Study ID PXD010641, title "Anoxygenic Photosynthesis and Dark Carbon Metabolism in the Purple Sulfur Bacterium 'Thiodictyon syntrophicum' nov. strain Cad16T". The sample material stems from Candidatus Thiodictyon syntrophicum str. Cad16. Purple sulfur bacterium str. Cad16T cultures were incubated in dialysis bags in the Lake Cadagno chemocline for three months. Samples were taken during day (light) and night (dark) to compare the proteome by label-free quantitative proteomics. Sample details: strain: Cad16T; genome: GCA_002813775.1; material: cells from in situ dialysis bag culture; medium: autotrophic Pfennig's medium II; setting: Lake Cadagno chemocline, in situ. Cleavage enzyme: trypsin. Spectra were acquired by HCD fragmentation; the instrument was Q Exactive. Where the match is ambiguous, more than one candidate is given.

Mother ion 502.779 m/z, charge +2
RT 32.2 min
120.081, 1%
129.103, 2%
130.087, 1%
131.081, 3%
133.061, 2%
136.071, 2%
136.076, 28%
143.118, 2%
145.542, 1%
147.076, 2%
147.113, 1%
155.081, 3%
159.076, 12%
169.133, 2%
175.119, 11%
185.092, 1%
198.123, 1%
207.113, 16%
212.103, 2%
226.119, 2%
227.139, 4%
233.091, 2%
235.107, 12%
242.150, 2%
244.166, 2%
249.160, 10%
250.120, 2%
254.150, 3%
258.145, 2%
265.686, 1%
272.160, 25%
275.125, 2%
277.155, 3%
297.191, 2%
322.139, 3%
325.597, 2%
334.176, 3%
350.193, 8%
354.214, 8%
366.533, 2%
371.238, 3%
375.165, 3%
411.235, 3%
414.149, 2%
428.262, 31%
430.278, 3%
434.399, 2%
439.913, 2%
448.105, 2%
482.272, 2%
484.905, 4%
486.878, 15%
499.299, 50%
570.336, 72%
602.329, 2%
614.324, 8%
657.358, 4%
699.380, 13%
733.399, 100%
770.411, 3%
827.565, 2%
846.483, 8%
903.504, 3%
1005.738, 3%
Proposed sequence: TGIYAAGPVR (prob. 0.99)
Modified residues: none | Formula: C45H73N13O13 | Theoretical neutral mass: 1003.5451 Da | Cleavages seen: 8 of 9 | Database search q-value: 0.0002 | Precursor neutral mass: 1003.543 Da | Residues the ladder does not order: P8-V9
Assignments:
* 175.12 = y(1)
* 371.24 = y(3)
* 428.26 = y(4)
* 499.30 = y(5)
* 570.34 = y(6)
* 733.40 = y(7)
* 846.48 = y(8)
* 903.50 = y(9)
* 159.08 = b(2)
* 272.16 = b(3)
* 354.21 = y(3)-NH3
* 411.24 = y(4)-NH3
* 482.27 = y(5)-NH3
* 277.16 = y(6)-NH3++
* 254.15 = b(3)-H2O
* 131.08 = a(2)
* 244.17 = a(3)
* 155.08 = internal GP
* 207.11 = internal YA-CO
* 226.12 = internal AGP
* 235.11 = internal YA
* 334.18 = internal GIY
* 136.08 = imm Y